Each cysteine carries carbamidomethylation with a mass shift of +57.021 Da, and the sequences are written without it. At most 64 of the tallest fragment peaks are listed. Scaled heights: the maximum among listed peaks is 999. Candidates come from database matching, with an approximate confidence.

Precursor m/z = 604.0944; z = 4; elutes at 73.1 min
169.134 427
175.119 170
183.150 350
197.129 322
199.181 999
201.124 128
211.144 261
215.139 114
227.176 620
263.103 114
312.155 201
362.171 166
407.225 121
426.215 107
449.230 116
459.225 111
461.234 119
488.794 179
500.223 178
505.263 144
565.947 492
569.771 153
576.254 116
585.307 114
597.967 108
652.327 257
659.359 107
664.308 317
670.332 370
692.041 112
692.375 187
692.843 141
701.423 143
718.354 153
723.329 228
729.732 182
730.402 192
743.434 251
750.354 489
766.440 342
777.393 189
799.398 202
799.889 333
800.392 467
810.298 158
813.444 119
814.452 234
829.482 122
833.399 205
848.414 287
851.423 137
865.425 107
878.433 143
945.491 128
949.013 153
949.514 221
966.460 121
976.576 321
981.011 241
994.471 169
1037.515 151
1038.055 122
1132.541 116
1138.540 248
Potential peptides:
#1 LLLLAGVDRLDKDLTIGQM(ox)QGK	90%
PTMs: oxidation on M19 | Elemental formula: C105H185N29O33S | Calculated mass: 2412.3410 Da | Share of listed intensity explained: 25% | Bond coverage: 7 of 21 | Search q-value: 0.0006
Fragment ions: {"a2": 199.181, "b2": 227.176, "y6": 664.308, "y18++": 981.011, "y18-CH4SO++ 13C": 949.514, "y7": 777.393, "y19+++ 13C": 692.375, "y20+++": 729.732, "y18-CH4SO++": 949.013, "y8": 878.433, "y17++": 945.491, "y19+++": 692.041}
Looks chimeric with: HSQFIGYPITLYLEK/3 at m/z 603.66, with b4 500.223, b6 670.332, y6 766.440, b7 833.399, y8 976.576

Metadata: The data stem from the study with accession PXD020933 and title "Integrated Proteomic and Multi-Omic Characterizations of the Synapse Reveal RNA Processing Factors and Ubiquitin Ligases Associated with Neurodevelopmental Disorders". Species listed for the study: Homo sapiens and Mus musculus. The protease here was trypsin. Fragment spectra were generated by HCD and measured on Q Exactive.